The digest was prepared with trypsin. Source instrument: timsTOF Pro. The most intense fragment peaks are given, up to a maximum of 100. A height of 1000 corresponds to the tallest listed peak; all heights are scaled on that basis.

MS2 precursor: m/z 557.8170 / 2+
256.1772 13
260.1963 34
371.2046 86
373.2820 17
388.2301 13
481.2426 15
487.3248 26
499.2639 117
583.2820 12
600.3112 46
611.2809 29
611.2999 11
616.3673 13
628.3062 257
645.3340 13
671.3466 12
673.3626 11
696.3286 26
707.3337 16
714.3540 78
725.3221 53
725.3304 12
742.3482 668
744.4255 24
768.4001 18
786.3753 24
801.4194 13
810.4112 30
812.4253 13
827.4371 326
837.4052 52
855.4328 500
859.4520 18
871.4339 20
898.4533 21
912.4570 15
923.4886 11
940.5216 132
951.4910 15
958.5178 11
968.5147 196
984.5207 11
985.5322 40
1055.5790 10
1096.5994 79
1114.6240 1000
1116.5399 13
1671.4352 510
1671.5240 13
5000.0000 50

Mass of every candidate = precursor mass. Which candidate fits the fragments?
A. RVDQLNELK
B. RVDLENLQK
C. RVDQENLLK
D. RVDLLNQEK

RVDQENLLK, listed as C. Matched b and y ions per candidate: 10 for A, 6 for B, 14 for C and 6 for D.

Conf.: 0.99
Peak annotations: 256.1772: b(2)+ | 260.1963: y(2)+ | 371.2046: b(3)+ | 373.2820: y(3)+ | 487.3248: y(4)+ | 499.2639: b(4)+ | 600.3112: a(5)+ | 611.2809: b(5)-NH3+ | 616.3673: y(5)+ | 628.3062: b(5)+ | 714.3540: a(6)+ | 725.3221: b(6)-NH3+ | 742.3482: b(6)+ | 744.4255: y(6)+ | 827.4371: a(7)+ | 855.4328: b(7)+ | 859.4520: y(7)+ | 940.5216: a(8)+ | 951.4910: b(8)-NH3+ | 958.5178: y(8)+ | 968.5147: b(8)+ | 1114.6240: p+